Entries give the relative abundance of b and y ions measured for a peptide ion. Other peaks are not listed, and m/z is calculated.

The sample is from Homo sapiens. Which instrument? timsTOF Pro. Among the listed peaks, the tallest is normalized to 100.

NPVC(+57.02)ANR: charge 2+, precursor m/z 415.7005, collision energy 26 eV
289.16   35.6 = y2
360.20   100.0 = y3
520.23   55.0 = y4
619.30   38.2 = y5
716.35   31.4 = y6

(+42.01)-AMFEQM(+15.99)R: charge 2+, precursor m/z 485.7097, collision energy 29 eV
322.15   43.7 = y2
450.21   74.7 = y3
579.26   100.0 = y4
726.32   52.3 = y5
857.36   57.5 = y6

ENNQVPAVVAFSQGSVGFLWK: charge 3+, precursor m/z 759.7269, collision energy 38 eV
333.19   30.7 = y2
446.28   29.2 = y3
486.19   33.3 = b4
585.26   41.9 = b5
593.34   37.5 = y4
650.37   38.9 = y5
682.32   16.1 = b6
749.43   33.3 = y6
753.35   19.1 = b7
836.47   19.8 = y7
852.42   38.6 = b8
893.49   100.0 = y8
896.49   32.6 = y17++
951.49   20.6 = b9
1021.55   29.2 = y9
1022.53   39.3 = b10
1108.58   35.6 = y10
1255.65   7.9 = y11
1326.68   31.1 = y12
1425.75   13.9 = y13

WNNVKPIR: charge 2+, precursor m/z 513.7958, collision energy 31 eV
301.13   37.6 = b2
385.26   100.0 = y3
513.35   34.8 = y4
514.24   25.1 = b4
612.42   26.4 = y5
726.46   37.9 = y6
739.39   6.2 = b6
840.51   38.5 = y7
852.47   33.9 = b7

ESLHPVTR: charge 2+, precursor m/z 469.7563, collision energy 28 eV
217.08   86.1 = b2
467.22   62.6 = b4
472.29   93.1 = y4
564.28   49.6 = b5
609.35   100.0 = y5
722.43   67.8 = y6